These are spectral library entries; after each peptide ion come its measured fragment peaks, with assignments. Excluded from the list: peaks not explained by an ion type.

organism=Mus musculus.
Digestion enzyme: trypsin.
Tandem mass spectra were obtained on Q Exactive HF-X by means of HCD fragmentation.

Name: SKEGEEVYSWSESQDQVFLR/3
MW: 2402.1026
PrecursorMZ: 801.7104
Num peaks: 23
175.119 69 y1
199.072 11 internal-SE-H2O
216.098 29 internal-SQ
217.082 16 internal-SE
228.135 18 internal-QV
274.118 19 internal-SW
288.203 23 y2
316.116 9 internal-EGE
343.165 6 internal-DQV
435.272 60 y3
534.342 25 y4
662.400 48 y5
759.355 42 b7
777.426 87 y6
905.489 43 y7
922.413 33 b8
992.515 100 y8
1009.447 31 b9
1121.560 43 y9
1191.576 16 y10-NH3
1208.593 54 y10
1394.658 12 y11
1481.695 10 y12
Certainty: 0.99

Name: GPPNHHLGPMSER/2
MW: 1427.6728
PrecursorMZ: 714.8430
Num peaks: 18
110.071 14 imm H
112.087 33 imm R-NH3
127.087 49 a2
155.081 33 b2
157.108 12 y1-H2O
175.119 100 y1
234.124 18 b3-H2O
463.726 5 y8²⁺
475.242 6 a5
486.217 7 internal-PNHH
503.236 18 b5
523.255 26 y9-H2O²⁺
789.391 33 y7
810.400 7 b8
926.447 39 y8
1177.557 14 y10
1254.560 4 b12
1274.605 37 y11
Certainty: 0.99

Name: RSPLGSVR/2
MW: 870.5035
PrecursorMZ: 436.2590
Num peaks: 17
70.066 86 imm P
72.081 100 imm V
86.097 73 imm L/I
157.109 23 y1-H2O
175.119 83 y1
187.108 32 internal-SV
211.144 7 internal-PL
227.114 5 b2-NH3
244.140 10 b2
314.694 8 y6²⁺
427.254 20 parent-H2O²⁺
427.747 53 parent-NH3²⁺
598.326 13 b6
628.379 15 y6
669.407 11 a7
697.406 10 b7
715.414 14 y7
Certainty: 0.95